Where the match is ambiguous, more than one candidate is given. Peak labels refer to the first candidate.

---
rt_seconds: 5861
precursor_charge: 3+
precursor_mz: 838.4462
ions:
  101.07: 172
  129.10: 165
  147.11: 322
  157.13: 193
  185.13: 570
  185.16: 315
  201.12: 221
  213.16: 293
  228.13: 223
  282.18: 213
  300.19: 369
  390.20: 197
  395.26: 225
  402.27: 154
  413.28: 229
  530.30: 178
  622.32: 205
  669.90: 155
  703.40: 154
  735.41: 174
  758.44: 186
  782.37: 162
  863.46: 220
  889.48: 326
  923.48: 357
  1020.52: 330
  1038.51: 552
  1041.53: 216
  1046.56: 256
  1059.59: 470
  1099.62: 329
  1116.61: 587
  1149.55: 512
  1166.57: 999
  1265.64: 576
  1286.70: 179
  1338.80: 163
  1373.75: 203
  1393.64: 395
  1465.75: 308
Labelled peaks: {"147.11": "y1 +K", "622.32": "y6", "735.41": "y7 +L", "863.46": "y8 +Q", "1059.59": "y10 +PV", "530.30": "y10²⁺", "1116.61": "y11 +G", "1286.70": "y13 +GL", "1373.75": "y14 +S", "1041.53": "b10", "129.10": "y1-H2O", "782.37": "b8-H2O", "101.07": "a1", "228.13": "GLG internal"}
Matches:
1. QSISPEGTIQVSGLGPVQLSGMTVK: fairly confident, 90%
PTMs: none
Molecular formula: C108H185N29O37S
Monoisotopic mass: 2512.3207 Da
Matched intensity: 29%
Bonds covered: 9 of 24
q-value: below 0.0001
Neutral mass: 2512.317 Da
Order taken from the database: Q1-Q10, G13-L14, P16-V17, S20-V24
Likely also present: LAVDEEMMNEIAAIK, charge 2, m/z 838.91; its peaks: b2 185.13, y4 402.27, y7 758.44, y8 889.48, y9 1020.52, y12 1393.64

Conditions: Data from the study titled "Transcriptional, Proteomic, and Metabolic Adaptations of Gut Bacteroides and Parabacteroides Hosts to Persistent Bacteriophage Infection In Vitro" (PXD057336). Digested with trypsin. Acquired on Orbitrap Exploris 480 with HCD.